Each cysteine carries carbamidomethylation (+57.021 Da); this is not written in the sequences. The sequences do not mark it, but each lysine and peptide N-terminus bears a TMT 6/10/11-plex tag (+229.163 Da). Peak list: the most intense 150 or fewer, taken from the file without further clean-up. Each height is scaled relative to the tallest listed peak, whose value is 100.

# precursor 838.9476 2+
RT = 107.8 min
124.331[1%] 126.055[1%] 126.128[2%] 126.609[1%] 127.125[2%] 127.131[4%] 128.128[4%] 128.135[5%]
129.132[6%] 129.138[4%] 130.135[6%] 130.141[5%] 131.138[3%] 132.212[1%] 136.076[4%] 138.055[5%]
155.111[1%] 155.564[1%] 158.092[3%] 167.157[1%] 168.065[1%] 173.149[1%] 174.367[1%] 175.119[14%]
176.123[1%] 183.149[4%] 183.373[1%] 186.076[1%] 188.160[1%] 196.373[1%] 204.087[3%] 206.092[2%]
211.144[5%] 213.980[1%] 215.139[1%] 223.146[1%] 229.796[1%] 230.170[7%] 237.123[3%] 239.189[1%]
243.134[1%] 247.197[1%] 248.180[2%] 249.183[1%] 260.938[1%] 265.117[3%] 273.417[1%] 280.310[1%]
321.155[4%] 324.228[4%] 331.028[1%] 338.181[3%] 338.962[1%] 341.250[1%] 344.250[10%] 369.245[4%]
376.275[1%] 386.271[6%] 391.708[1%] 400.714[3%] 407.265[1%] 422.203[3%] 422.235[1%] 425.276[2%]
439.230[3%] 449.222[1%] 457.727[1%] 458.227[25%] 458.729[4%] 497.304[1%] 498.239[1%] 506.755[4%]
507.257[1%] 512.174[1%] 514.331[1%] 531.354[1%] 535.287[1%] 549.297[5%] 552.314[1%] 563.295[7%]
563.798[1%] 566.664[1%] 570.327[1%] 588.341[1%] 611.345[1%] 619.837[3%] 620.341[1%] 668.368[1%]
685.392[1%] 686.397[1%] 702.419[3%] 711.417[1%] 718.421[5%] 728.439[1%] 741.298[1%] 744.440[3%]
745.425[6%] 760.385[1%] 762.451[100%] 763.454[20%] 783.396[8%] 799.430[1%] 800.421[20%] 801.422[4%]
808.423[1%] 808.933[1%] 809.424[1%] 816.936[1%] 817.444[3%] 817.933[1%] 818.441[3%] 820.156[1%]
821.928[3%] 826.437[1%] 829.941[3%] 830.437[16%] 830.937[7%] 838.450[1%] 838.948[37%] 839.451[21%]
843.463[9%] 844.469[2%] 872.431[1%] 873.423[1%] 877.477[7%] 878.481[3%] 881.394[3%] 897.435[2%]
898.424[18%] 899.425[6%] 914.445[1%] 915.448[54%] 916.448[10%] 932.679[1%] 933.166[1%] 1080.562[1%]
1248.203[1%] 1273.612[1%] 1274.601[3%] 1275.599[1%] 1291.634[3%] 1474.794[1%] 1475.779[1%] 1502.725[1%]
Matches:
1. RQNGDDPLLTYR: very high, 99%
PTMs: only the fixed ones; Elemental formula: C69[13C]4H118N21[15N]O23; Theoretical neutral mass: 1675.8845 Da; Backbone bonds with an ion: 10 of 11; Taxon: Homo sapiens
Ion assignments: 126.128 is tag reporter | 127.125 is tag reporter | 127.131 is tag reporter | 128.128 is tag reporter | 128.135 is tag reporter | 129.132 is tag reporter | 129.138 is tag reporter | 130.135 is tag reporter | 130.141 is tag reporter | 131.138 is tag reporter | 136.076 is imm Y | 158.092 is y1-NH3 | 175.119 is y1 | 176.123 is y1 M+1 | 183.149 is PL-CO internal | 211.144 is PL internal | 215.139 is LT internal | 230.170 is tag ion | 237.123 is TY-CO internal | 265.117 is TY internal | 321.155 is y2-NH3 | 324.228 is PLL internal | 338.181 is y2 | 386.271 is b1 | 422.203 is y3-NH3 | 425.276 is PLLT internal | 439.230 is y3 | 449.222 is b6-H2O 2+ | 458.227 is b6 2+ | 458.729 is b6 2+ M+1 | 497.304 is b2-NH3 | 498.239 is b7-NH3 2+ | 506.755 is b7 2+ | 507.257 is b7 2+ M+1 | 514.331 is b2 | 535.287 is y4-NH3 | 552.314 is y4 | 563.295 is b8 2+ | 563.798 is b8 2+ M+1 | 588.341 is PLLTY internal | 611.345 is b3-NH3 | 619.837 is b9 2+ | 620.341 is b9 2+ M+1 | 668.368 is b4-NH3 | 685.392 is b4 | 686.397 is b4 M+1 | 744.440 is y6-H2O | 745.425 is y6-NH3 | 762.451 is y6 | 763.454 is y6 M+1 | 783.396 is b5-NH3 | 800.421 is b5 | 801.422 is b5 M+1 | 829.941 is precursor-H2O 2+ | 830.437 is precursor-NH3 2+ | 830.937 is precursor-NH3 2+ M+1 | 838.948 is precursor 2+ | 839.451 is precursor 2+ M+1 | 877.477 is y7 | 878.481 is y7 M+1 | 897.435 is b6-H2O | 898.424 is b6-NH3 | 899.425 is b6-NH3 M+1 | 915.448 is b6 | 916.448 is b6 M+1 | 1273.612 is y11-H2O | 1274.601 is y11-NH3 | 1275.599 is y11-NH3 M+1 | 1291.634 is y11

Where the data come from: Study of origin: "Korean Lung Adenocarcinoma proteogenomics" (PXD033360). The material is from Homo sapiens. The sample: material: lung tissue; clinical group: never-smoker lung adenocarcinoma without EGFR or ALK alteration; extract: tryptic peptides, high-pH reversed-phase fraction, global proteome; fraction: 1. The protease used was trypsin. The instrument was Q Exactive, and the fragmentation method was HCD.